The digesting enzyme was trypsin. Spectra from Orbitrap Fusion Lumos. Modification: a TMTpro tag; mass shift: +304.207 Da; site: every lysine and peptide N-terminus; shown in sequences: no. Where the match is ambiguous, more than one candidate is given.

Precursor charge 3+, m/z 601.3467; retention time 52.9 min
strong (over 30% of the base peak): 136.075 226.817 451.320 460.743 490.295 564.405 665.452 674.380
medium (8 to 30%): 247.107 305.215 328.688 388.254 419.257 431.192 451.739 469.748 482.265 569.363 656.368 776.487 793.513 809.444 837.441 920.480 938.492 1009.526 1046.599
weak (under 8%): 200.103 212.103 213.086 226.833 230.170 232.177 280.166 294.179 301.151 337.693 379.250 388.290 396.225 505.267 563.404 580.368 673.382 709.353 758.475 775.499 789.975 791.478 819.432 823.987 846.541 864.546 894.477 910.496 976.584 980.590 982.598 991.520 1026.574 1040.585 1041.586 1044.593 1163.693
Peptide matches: {"NAPSYTAQTLK": "secure"}
Precursor error: -2.7 ppm; Bond coverage: 9 of 10; Order not shown by the fragments: P3-S4
Fragment matches:
136.075: immonium Y
200.103: int(AQ)
301.151: int(TAQ)
305.215: cleaved tag
388.254: y4-H2O(2+)
419.257: b1
451.320: y1
490.295: b2
564.405: y2
656.368: b4-H2O
665.452: y3
674.380: b4
775.499: y4-H2O
776.487: y4-NH3
793.513: y4
809.444: a5
819.432: b5-H2O
837.441: b5
846.541: y5-H2O
864.546: y5
910.496: a6
920.480: b6-H2O
938.492: b6
991.520: b7-H2O
1009.526: b7